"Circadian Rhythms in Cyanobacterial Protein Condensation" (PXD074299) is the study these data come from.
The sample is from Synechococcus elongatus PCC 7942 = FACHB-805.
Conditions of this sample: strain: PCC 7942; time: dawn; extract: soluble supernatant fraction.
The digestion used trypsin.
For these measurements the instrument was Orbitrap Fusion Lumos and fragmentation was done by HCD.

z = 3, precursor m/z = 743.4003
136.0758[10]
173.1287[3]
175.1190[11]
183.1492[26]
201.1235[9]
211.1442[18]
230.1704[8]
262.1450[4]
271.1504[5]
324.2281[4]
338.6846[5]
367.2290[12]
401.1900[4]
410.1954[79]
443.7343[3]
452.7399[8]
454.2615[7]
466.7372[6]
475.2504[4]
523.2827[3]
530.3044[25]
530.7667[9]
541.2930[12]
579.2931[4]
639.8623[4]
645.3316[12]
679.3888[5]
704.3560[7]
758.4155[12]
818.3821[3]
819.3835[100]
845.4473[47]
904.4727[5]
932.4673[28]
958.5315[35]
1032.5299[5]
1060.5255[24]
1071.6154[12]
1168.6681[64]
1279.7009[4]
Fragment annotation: 175.12 (y1), 530.30 (y4), 645.33 (y5), 758.42 (y6), 845.45 (y7), 958.53 (y8), 1071.62 (y9), 1168.67 (y10), 367.23 (b1), 454.26 (b2), 541.29 (b3), 271.15 (b3^2), 704.36 (b4), 819.38 (b5), 410.20 (b5^2), 932.47 (b6), 466.74 (b6^2), 1060.53 (b7), 530.77 (b7^2), 579.29 (b8^2), 1279.70 (y11-NH3), 639.86 (y11-H2O^2), 523.28 (b3-H2O), 262.15 (b3-H2O^2), 401.19 (b5-H2O^2), 904.47 (a6), 1032.53 (a7), 173.13 (int(LS-CO)), 183.15 (int(PL-CO)), 201.12 (int(LS)), 211.14 (int(PL)), 324.23 (int(PLL)), 136.08 (immonium Y), 230.17 (tag ion)
Best match: [+229.1629]-HSSYDIQPLLSLDQQVR
Chance of being right: 0.99
PTMs: a TMT 6/10/11-plex tag on the N-terminus; Monoisotopic mass: 2227.1800 Da; Mass error: -0.4 ppm; Explained intensity: 96%; Bonds covered: 14 of 16; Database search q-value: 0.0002; Precursor neutral mass: 2227.179 Da; Order taken from the database: Q14-V16